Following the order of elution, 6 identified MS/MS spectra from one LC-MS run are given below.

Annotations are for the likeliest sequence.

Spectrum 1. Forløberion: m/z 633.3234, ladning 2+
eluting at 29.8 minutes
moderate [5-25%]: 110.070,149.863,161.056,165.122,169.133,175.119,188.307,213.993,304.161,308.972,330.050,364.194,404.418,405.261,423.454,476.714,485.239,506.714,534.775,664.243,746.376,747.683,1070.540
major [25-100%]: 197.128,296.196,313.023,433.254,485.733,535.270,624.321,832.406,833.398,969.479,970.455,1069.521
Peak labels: 110.070 immonium H, 169.133 a2, 175.119 y1, 197.128 b2, 296.196 b3, 304.161 y2, 405.261 a4, 433.254 b4, 485.733 y8²⁺, 535.270 y9²⁺, 624.321 parent-H2O²⁺, 833.398 y7, 970.455 y8, 1069.521 y9
Candidate: PVVHSALQ[Deamidated]EER [99%]
Molecular formula: C54H88N16O19; Backbone bonds with an ion: 5 of 10; Precursor neutral mass: 1264.632 Da

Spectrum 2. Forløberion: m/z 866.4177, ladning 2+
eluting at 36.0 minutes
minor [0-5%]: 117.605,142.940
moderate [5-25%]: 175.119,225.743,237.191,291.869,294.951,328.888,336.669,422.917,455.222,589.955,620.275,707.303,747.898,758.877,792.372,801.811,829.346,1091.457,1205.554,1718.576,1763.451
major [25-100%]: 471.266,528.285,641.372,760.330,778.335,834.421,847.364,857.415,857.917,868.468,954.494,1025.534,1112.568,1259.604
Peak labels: 175.119 y1, 455.222 b6-H2O, 471.266 y4, 528.285 y5, 620.275 b7, 641.372 y6, 707.303 b8, 758.877 y15²⁺, 760.330 b9-H2O, 778.335 b9, 834.421 parent-CH4SO²⁺, 847.364 b10-H2O, 857.415 parent-H2O²⁺, 857.917 parent-NH3²⁺, 954.494 y9, 1025.534 y10, 1091.457 b12, 1112.568 y11, 1259.604 y12
Candidate: AGSSGLM[Oxidation]SASPELGPAQR [98%]
Molecular formula: C70H118N22O27S; Backbone bonds with an ion: 9 of 17; Precursor neutral mass: 1730.821 Da

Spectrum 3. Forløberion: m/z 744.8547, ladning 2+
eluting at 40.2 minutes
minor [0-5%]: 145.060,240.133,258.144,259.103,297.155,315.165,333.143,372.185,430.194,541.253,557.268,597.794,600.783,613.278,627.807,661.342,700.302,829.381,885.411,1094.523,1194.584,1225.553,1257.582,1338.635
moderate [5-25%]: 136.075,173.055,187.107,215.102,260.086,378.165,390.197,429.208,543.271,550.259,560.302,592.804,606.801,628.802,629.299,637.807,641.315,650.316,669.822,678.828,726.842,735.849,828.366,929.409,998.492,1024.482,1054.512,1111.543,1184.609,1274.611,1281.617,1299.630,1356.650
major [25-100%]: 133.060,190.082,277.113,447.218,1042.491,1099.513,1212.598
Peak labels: 133.060 y1, 136.075 immonium Y, 145.060 internal SG, 173.055 y2-NH3, 187.107 a2, 190.082 y2, 215.102 b2, 240.133 internal GLS-H2O, 258.144 internal GLS, 259.103 y3-H2O, 260.086 y3-NH3, 277.113 y3, 315.165 internal GLSG, 372.185 y4-H2O, 378.165 b3, 390.197 y4, 429.208 y5-H2O, 430.194 y5-NH3, 447.218 y5, 541.253 b11-H2O²⁺, 543.271 y6-NH3, 550.259 b11²⁺, 560.302 y6, 597.794 b12-H2O²⁺, 606.801 b12²⁺, 628.802 y13-H2O²⁺, 629.299 y13-NH3²⁺, 637.807 y13²⁺, 641.315 b13-H2O²⁺, 650.316 b13²⁺, 669.822 b14-H2O²⁺, 678.828 b14²⁺, 700.302 b7, 735.849 parent-H2O²⁺, 828.366 b8, 929.409 b9, 1024.482 b10-H2O, 1042.491 b10, 1094.523 y12-NH3, 1099.513 b11, 1111.543 y12, 1184.609 a12, 1194.584 b12-H2O, 1212.598 b12, 1257.582 y13-NH3, 1274.611 y13, 1281.617 b13-H2O, 1299.630 b13, 1338.635 b14-H2O, 1356.650 b14
Candidate: DVYGGAHQTLGLSGN [99%]
Molecular formula: C63H97N19O23; Backbone bonds with an ion: 10 of 14; Precursor neutral mass: 1487.695 Da

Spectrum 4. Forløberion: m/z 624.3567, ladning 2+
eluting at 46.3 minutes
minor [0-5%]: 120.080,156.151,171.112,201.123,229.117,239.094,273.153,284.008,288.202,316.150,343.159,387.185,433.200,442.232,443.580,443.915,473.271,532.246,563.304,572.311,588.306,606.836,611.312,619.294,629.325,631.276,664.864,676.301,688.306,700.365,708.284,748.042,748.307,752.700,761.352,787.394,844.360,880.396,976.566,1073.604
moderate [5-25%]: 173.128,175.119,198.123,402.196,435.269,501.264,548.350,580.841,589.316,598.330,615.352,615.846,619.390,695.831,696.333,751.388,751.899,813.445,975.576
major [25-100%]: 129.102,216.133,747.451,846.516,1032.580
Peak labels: 120.080 immonium F, 175.119 y1, 198.123 b2-H2O, 201.123 internal EV-CO, 216.133 b2, 229.117 internal EV, 273.153 b3, 288.202 y2, 402.196 b4, 435.269 y3, 473.271 a5, 501.264 b5, 548.350 y4, 580.841 y10²⁺, 611.312 b6-H2O, 615.352 parent-H2O²⁺, 615.846 parent-NH3²⁺, 619.390 y5, 629.325 b6, 700.365 b7, 747.451 y6, 813.445 b8, 846.516 y7, 1032.580 y9, 1073.604 b10
Candidate: SKGEVQALFLR [99%]
Molecular formula: C56H94N16O16; Backbone bonds with an ion: 10 of 10; Precursor neutral mass: 1246.699 Da

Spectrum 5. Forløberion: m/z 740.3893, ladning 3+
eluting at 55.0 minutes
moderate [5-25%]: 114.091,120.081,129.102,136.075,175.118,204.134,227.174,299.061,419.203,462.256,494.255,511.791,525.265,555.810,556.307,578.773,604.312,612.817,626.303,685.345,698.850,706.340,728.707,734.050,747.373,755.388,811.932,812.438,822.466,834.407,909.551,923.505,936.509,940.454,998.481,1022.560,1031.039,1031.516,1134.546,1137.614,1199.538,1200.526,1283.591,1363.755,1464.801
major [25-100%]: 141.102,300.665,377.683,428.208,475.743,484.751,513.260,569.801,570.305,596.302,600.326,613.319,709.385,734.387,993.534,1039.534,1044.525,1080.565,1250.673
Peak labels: 114.091 a1, 120.081 immonium F, 129.102 y1-H2O, 136.075 immonium Y, 204.134 y2, 525.265 y5, 596.302 y6, 709.385 y7, 734.387 parent-H2O³⁺, 747.373 b15-NH3²⁺, 822.466 y8, 936.509 y9, 993.534 y10, 1039.534 y21²⁺, 1080.565 y11, 1250.673 y13, 1363.755 y14, 1464.801 y15
Candidate: [Acetyl]-VYGGAHQTLGLSGNLIASSFGK [90%]
Molecular formula: C99H155N27O31; Backbone bonds with an ion: 12 of 21; Precursor neutral mass: 2218.146 Da

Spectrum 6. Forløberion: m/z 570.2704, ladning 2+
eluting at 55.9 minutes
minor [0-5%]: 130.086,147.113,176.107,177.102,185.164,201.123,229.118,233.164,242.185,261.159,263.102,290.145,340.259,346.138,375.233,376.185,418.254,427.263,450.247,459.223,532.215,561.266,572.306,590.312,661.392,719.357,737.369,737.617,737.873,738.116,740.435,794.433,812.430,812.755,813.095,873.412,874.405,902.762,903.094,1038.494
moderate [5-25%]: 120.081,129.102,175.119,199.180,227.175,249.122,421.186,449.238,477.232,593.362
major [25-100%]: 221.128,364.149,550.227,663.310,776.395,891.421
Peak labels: 120.081 immonium F, 175.119 y1, 199.180 internal LL-CO, 201.123 internal DL-CO, 221.128 a2, 227.175 internal LL, 229.118 internal DL, 249.122 b2, 263.102 internal FD, 290.145 y2, 346.138 b3-H2O, 364.149 b3, 376.185 internal FDL, 421.186 y3, 449.238 a4, 459.223 b4-H2O, 477.232 b4, 532.215 y4-H2O, 550.227 y4, 561.266 parent-H2O²⁺, 572.306 b5-H2O, 590.312 b5, 663.310 y5, 719.357 b6, 776.395 y6, 873.412 y7-H2O, 891.421 y7, 1038.494 y8
Candidate: TFDLLEMDR [99%]
Molecular formula: C49H78N12O17S; Backbone bonds with an ion: 8 of 8; Precursor neutral mass: 1138.526 Da

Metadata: This one is from Homo sapiens. Fragmentation: HCD.